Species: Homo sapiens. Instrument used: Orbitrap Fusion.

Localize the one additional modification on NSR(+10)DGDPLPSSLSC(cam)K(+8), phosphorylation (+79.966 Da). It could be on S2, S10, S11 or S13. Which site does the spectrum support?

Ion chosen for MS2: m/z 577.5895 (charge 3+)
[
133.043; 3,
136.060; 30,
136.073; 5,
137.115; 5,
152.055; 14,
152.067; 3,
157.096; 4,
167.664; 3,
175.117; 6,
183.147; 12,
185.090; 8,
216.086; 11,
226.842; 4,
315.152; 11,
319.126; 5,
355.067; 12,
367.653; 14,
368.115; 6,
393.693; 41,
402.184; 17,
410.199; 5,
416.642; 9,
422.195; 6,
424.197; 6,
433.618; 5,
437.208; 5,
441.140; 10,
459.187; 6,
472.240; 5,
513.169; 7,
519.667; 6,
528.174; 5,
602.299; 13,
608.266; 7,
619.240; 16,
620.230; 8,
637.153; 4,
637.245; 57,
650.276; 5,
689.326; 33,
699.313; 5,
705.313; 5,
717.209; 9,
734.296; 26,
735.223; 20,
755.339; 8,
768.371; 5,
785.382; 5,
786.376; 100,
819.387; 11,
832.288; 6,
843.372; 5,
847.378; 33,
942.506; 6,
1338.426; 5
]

S2 bears the modification, and the peptide is NS(ph)R(+10)DGDPLPSSLSC(cam)K(+8). It is S2, and not S10, that fits y7++ at 393.693, y6 at 689.326 and y7 at 786.376. Ion evidence (y7++ at 393.693, y6 at 689.326 and y7 at 786.376) fits S2, not S11. Ion evidence (y7++ at 393.693, y6 at 689.326 and y7 at 786.376) fits S2, not S13.

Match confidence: high, 99%
Marked peaks: y7 = 786.376 | b6-H3PO4 = 637.245 | y7++ = 393.693 | b8-H3PO4 = 847.378 | y6 = 689.326 | b7-H3PO4 = 734.296 | b6 = 735.223 | y3 = 402.184 | b7-H3PO4++ = 367.653 | y5 = 602.299 | y2 = 315.152 | b7++ = 416.642 | b6-H2O = 717.209 | internal-PS = 185.090 | b6++ = 368.115 | b8-H3PO4++ = 424.197 | b7 = 832.288 | y7-H2O = 768.371 | y1-H2O = 137.115 | b6-H3PO4++ = 319.126 | internal-PSSLS = 472.240 | internal-PS-CO = 157.096 | imm(C(cam)) = 133.043